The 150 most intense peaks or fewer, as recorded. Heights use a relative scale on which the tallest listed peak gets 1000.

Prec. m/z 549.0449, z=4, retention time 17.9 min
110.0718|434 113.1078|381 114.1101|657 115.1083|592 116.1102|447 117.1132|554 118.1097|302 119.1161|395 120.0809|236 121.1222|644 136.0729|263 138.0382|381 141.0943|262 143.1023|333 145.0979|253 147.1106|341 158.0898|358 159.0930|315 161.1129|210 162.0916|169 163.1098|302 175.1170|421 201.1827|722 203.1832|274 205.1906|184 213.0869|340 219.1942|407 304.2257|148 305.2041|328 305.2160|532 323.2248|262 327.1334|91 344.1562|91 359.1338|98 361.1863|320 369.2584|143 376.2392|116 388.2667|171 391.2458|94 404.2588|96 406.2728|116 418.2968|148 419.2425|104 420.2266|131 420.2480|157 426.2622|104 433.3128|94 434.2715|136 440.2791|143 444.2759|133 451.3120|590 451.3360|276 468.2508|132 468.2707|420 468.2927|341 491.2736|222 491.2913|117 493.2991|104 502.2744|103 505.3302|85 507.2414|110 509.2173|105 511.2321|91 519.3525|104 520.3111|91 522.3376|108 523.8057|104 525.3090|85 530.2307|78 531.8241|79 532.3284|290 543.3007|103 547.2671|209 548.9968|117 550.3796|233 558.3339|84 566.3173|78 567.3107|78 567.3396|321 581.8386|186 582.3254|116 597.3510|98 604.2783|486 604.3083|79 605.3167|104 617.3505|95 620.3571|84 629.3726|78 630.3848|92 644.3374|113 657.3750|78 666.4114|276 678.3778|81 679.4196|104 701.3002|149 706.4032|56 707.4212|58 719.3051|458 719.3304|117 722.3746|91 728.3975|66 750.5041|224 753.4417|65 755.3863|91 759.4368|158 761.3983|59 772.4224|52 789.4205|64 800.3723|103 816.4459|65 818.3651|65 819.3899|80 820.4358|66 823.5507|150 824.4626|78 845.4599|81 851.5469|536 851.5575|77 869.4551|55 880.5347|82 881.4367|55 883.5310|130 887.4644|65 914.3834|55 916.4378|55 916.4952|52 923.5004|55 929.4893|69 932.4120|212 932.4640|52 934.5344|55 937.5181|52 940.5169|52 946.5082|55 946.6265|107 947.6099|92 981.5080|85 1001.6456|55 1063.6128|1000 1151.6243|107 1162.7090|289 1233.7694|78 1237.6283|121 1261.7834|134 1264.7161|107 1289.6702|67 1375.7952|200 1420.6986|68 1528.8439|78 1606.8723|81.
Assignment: [iTRAQ8plex]-K[iTRAQ8plex]NPDVVNVDGWADR
Confidence in the match: near certain, 99%
Modifications: an iTRAQ 8-plex tag on the N-terminus and an iTRAQ 8-plex tag on K1; Share of listed intensity explained: 38%; Bond coverage: 11 of 13; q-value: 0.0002
Ions assigned: 113.11 is reporter, 114.11 is reporter, 115.11 is reporter, 116.11 is reporter, 117.11 is reporter, 118.11 is reporter, 119.12 is reporter, 121.12 is reporter, 158.09 is y(1)-NH3, 175.12 is y(1), 344.16 is y(3)-NH3, 359.13 is internal-DGW, 361.19 is y(3), 369.26 is b(1)^2+, 426.26 is b(2)^2+, 507.24 is y(9)-H2O^2+, 523.81 is b(4)-NH3^2+, 530.23 is y(4)-NH3, 532.33 is b(4)^2+, 547.27 is y(4), 581.84 is b(5)^2+, 604.28 is y(5), 679.42 is b(7)-H2O^2+, 701.30 is y(6)-H2O, 719.31 is y(6), 800.37 is y(7)-H2O, 818.37 is y(7), 823.55 is a(2), 851.55 is b(2), 914.38 is y(8)-H2O, 932.41 is y(8), 1063.61 is b(4), 1162.71 is b(5), 1233.77 is a(6), 1261.78 is b(6), 1375.80 is b(7)

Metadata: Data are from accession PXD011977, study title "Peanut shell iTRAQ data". The sample was prepared from Arachis hypogaea. The sample: run type: fraction series; material: shell; extract: high-pH reversed-phase peptide fraction; itraq channels: mixed treatment conditions. Protein cleavage by trypsin. Measurements were performed with TripleTOF 5600 as the instrument.